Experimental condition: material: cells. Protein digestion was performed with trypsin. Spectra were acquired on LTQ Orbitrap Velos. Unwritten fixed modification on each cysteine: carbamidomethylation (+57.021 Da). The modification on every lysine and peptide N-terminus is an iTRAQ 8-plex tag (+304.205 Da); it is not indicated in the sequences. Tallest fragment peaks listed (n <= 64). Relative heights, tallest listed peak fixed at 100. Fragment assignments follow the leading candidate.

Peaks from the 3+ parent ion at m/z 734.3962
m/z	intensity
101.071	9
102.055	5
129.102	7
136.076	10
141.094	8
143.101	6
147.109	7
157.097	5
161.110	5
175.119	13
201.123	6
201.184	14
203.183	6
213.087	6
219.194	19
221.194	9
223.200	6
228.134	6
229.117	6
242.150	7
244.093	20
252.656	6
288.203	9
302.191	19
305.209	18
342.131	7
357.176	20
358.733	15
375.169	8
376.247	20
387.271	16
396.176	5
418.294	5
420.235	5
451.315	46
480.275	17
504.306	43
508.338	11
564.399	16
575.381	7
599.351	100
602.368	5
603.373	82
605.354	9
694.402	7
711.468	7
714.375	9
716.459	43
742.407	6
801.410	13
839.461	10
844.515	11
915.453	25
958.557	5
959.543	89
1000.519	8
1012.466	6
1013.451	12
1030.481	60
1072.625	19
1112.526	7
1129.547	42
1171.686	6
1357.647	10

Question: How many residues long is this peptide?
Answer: Length: 17 residues.

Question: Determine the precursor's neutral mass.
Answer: 2200.167 Da [(m/z − 1.00728) × 3].

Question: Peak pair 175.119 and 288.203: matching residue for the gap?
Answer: The match is leucine or isoleucine (L/I): gap 113.084, residue mass 113.084.

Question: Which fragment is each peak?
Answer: 175.119 (y1 +R) | 288.203 (y2 +L) | 387.271 (y3 +V) | 599.351 (y5 +PD) | 714.375 (y6 +D) | 801.410 (y7 +S) | 915.453 (y8 +N) | 1030.481 (y9 +D) | 1129.547 (y10 +V) | 1357.647 (y12 +DI) | 376.247 (b1 +A) | 504.306 (b2 +Q) | 603.373 (b3 +V) | 716.459 (b4 +L) | 844.515 (b5 +Q) | 959.543 (b6 +D) | 1072.625 (b7 +I) | 1171.686 (b8 +V) | 1012.466 (y9-H2O) | 1013.451 (y9-NH3) | 1112.526 (y10-NH3) | 575.381 (a3) | 201.123 (int(DI-CO)) | 213.087 (int(DP)) | 228.134 (int(QV)) | 229.117 (int(DI)) | 242.150 (int(LQ)) | 244.093 (int(QD)) | 357.176 (int(LQD)) | 101.071 (Q immonium) | 305.209 (tag ion)

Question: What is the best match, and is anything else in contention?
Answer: {"AQVLQDIVDNSDPDVLR": "99%"}

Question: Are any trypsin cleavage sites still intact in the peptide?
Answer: No.

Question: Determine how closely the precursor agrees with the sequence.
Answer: Calculated m/z: 734.3954; error: +1.2 ppm.

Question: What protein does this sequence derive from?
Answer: SWIRM domain-containing protein (PTTT1_LOCUS28232, A0A8J9S944), residues 559 to 575.

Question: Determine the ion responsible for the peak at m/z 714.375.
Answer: The ion observed at m/z 714.375 is y6. It represents the last 6 residues (DPDVLR), charge 1+.